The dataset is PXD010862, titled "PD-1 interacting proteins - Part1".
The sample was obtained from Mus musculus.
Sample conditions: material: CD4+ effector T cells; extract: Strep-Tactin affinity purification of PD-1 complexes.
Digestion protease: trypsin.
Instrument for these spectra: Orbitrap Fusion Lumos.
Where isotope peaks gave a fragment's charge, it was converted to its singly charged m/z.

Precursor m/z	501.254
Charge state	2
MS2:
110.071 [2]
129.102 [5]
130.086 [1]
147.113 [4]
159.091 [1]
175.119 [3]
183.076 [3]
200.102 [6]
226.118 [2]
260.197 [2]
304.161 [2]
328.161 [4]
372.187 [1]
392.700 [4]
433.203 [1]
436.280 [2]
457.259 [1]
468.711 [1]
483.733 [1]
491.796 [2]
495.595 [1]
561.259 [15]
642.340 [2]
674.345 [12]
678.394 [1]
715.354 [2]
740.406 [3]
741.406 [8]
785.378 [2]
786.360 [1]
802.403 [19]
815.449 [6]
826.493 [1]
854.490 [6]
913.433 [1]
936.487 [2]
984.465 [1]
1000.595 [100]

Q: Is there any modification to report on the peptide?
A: No reportable modification.

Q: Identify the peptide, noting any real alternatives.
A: AQQLGAEER
Estimated probability: 98%

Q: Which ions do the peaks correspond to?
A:
- y1, 175.12
- b2-NH3, 183.08
- b2, 200.10
- y2, 304.16
- b3, 328.16
- y7-H2O++, 392.70
- y3, 433.20
- y5, 561.26
- y6, 674.35
- y7-NH3, 785.38
- y7, 802.40
- y8-NH3, 913.43

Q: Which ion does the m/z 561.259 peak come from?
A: That's y5 at m/z 561.259, in other words the last 5 residues (GAEER), charge 1+.

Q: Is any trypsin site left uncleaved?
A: It has none.

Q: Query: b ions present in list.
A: b2 and b3.

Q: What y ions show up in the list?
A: y1, y2, y3, y5, y6 and y7.